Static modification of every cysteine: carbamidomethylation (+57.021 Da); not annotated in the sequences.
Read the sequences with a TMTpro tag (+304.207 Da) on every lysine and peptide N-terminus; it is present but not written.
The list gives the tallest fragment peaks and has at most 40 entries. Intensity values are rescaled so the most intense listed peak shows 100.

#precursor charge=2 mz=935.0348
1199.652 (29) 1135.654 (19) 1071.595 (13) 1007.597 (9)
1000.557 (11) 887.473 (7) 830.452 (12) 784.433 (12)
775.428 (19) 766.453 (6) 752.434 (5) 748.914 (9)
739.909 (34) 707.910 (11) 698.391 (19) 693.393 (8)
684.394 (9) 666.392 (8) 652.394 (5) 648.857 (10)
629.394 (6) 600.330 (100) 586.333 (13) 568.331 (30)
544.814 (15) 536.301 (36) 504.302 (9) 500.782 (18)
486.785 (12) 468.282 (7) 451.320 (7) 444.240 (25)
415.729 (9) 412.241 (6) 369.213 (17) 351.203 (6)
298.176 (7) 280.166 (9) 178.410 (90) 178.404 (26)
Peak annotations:
* 280.166 = int. PVT-18
* 298.176 = int. PVT
* 369.213 = int. PVTA
* 468.282 = int. PVTAV
* 536.301 = b7^2+
* 600.330 = b8^2+
* 629.394 = b3-64
* 648.857 = b9^2+
* 693.393 = b3
* 698.391 = b10^2+
* 739.909 = b11-18^2+
* 748.914 = b11^2+
* 766.453 = b4-64
* 775.428 = b12-18^2+
* 784.433 = b12^2+
* 830.452 = b4
* 887.473 = b5
* 1000.557 = b6
* 1007.597 = b7-64
* 1071.595 = b7
* 1135.654 = b8-64
* 1199.652 = b8
Candidate: M(+15.99)QLHGIAQPVTAVAL 99%
Mods: oxidation on M1
Formula: C77[13C]7H142N20[15N]2O23S
Matched intensity: 57%
Bond coverage: 10 of 14
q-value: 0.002
Protein's organism: Homo sapiens
Measured neutral mass: 1868.055 Da
Specificity: one end was not made by the enzyme
Residues whose order the peaks leave open: M1-L3, V13-L15

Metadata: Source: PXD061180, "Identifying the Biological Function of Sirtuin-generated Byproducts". The sample comes from Homo sapiens. Recorded for this sample: strain: HCT116; material: cell lysate; extract: soluble fraction after 48-58 °C heat gradient; multiplexed treatments: water control, O-acetyl-ADP-ribose, ADP-ribose, nicotinamide, NAD, AMP (1 mM each). Protease: trypsin. Spectra from Orbitrap Fusion Lumos, fragmentation method HCD.